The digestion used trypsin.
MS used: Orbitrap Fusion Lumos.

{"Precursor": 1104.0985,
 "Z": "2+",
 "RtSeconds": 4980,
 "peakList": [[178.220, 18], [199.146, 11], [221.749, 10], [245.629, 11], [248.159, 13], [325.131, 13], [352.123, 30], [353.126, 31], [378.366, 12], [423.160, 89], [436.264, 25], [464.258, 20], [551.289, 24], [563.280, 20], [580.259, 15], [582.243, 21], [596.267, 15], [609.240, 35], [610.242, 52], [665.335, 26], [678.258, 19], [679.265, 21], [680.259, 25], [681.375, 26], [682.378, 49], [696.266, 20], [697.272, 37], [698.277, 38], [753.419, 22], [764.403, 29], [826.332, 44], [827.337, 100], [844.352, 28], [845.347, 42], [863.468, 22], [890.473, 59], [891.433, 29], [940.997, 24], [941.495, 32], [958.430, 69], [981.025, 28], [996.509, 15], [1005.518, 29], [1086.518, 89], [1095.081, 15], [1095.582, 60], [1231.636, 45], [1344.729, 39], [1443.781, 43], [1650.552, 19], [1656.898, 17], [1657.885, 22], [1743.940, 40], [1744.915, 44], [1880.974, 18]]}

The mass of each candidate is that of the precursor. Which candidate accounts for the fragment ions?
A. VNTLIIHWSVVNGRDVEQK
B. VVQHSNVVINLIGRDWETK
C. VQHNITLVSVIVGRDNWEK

The answer is B. Totals of matched b and y ions: 1 for A, 16 for B and 0 for C.

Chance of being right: 99%
Fragment annotation:
b2 199.146
y2 248.159
a4 436.264
b4 464.258
b5 551.289
y4 563.280
b6 665.335
b7 764.403
b8 863.468
y7 891.433
y16^2 940.997
y16^2 13C 941.495
y17-NH3^2 996.509
parent-H2O^2 1095.081
parent-NH3^2 1095.582
y10 1231.636
y11 1344.729
y12 1443.781
y14 1656.898
y15 1743.940
y16 1880.974